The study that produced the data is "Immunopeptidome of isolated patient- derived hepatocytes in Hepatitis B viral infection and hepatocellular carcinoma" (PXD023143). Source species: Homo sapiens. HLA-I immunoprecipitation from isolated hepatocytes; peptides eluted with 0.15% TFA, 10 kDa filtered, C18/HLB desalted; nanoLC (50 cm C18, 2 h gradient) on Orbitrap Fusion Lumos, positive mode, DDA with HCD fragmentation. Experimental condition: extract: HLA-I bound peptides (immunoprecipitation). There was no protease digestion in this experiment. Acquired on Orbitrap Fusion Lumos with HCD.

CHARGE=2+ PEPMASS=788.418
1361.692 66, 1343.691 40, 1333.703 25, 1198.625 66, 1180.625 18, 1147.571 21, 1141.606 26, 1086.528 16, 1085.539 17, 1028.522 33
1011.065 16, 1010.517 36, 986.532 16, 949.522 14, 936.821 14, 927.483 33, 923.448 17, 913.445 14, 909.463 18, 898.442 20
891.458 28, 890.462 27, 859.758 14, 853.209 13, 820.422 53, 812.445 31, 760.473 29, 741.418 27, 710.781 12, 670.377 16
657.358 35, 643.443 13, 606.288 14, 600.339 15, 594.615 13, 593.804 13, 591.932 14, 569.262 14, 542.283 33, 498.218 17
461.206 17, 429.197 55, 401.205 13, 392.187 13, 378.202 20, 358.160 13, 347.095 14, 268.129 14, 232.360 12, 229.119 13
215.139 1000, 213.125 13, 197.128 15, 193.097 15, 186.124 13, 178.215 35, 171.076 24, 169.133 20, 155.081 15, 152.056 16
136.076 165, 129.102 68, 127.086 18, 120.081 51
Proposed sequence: IEDALKAADTIGYPV
Confidence: very high
Modified residues: none
Formula: C71H114N16O24
Calculated mass: 1574.8192 Da
Matched intensity: 67%
Bonds covered: 12 of 14
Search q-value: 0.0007
Measured neutral mass: 1574.821 Da
Order taken from the database: I1-E2, P14-V15
Fragment assignments:
immonium Y 136.076
y(2)-H2O 197.128
y(2) 215.139
b(3) 358.160
y(3) 378.202
a(4) 401.205
b(4) 429.197
b(5) 542.283
b(6) 670.377
b(7) 741.418
b(8) 812.445
b(9)-H2O 909.463
b(9) 927.483
b(10)-H2O 1010.517
b(10) 1028.522
b(11) 1141.606
b(12)-H2O 1180.625
b(12) 1198.625
y(13) 1333.703
b(13)-H2O 1343.691
b(13) 1361.692